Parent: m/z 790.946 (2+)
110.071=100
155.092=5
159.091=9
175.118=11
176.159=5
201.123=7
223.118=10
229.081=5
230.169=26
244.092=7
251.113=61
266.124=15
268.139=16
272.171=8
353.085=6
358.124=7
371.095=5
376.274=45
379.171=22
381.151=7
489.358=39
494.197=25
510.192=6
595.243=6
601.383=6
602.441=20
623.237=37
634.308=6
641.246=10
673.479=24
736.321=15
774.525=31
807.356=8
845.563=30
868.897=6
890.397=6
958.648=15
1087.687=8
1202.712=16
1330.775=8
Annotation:
mz,ion
376.274,y1+ +K[TMT6plex]
489.358,y2+ +L
602.441,y3+ +I
673.479,y4+ +A
774.525,y5+ +T
845.563,y6+ +A
958.648,y7+ +L
1087.687,y8+ +E
1202.712,y9+ +D
1330.775,y10+ +Q
251.113,b2+ +[Acetyl]-AH
379.171,b3+ +Q
494.197,b4+ +D
623.237,b5+ +E
736.321,b6+ +L
807.356,b7+ +A
890.397,b8-H2O+
223.118,a2+
595.243,a5+
244.092,internal QD
266.124,internal HQ
381.151,internal HQD
510.192,internal HQDE
110.071,imm(H)
230.169,cleaved tag
First choice: [Acetyl]-AHQDELATAILK[TMT6plex]
Certainty: 99%
Formula: C67[13C]4H118N17[15N]O22; Backbone bonds with an ion: 10 of 11; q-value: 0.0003; Measured neutral mass: 1579.877 Da; Order taken from the database: A1-H2

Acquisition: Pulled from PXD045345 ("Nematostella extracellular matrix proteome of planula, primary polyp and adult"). Sample organism: Nematostella vectensis. Experimental condition: material: decellularized mesoglea (extracellular matrix). Digestion was done with trypsin. Instrument of acquisition: Q Exactive.